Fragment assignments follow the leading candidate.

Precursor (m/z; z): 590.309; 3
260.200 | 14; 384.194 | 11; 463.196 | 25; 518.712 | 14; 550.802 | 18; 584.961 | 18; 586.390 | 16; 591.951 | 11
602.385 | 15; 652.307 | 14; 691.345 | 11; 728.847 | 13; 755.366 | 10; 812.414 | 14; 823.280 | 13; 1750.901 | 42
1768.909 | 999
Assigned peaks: y_2+ 260.200, b_8++ 463.196, b_9-H2O++ 518.712, y_9-NH3++ 550.802, y_4+ 602.385, b_5+ 652.307, b_11++ 691.345, b_12++ 755.366, p+ 1768.909
Putative peptide: KEHEQADSEIK[+86.0368]QLK
ID confidence: 0.40
Observed mass: 1767.905 Da

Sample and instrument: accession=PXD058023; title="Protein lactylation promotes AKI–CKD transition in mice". Species: Mus musculus. Sample details: material: kidney. Enzymatic digestion was performed using trypsin. Acquisition was done on timsTOF Pro. Peaks come from MaxQuant's processed lists, in which most multiply charged fragments are given as 1+.